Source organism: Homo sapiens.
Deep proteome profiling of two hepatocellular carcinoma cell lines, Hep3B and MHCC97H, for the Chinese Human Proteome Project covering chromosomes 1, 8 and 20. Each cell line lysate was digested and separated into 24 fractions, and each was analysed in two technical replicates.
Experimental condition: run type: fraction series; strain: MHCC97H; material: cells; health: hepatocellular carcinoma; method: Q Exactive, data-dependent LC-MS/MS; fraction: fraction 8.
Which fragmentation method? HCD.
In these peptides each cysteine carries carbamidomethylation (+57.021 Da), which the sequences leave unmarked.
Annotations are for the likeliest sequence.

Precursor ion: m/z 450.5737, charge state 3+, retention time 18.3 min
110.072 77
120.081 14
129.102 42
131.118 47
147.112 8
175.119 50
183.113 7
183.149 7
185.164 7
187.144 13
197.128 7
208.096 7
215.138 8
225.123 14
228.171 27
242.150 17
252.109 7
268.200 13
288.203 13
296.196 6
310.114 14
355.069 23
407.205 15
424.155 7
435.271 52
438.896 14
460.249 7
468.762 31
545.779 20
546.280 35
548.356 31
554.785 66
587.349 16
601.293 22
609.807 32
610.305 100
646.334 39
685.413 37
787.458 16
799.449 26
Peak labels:
110.072 → immonium H
120.081 → immonium F
175.119 → y1
225.123 → b2-NH3
242.150 → b2
252.109 → internal HN
288.203 → y2
310.114 → internal GDH
424.155 → internal GDHN
435.271 → y3
460.249 → y7-NH3^2+
468.762 → y7^2+
545.779 → y9-H2O^2+
548.356 → y4
554.785 → y9^2+
609.807 → y10-H2O^2+
610.305 → y10-NH3^2+
685.413 → y5
Hits:
1. LQGDHNHLFIR	0.99
Calculated mass: 1348.7000 Da
Explained intensity: 59%
Species: Homo sapiens
Neutral mass: 1348.699 Da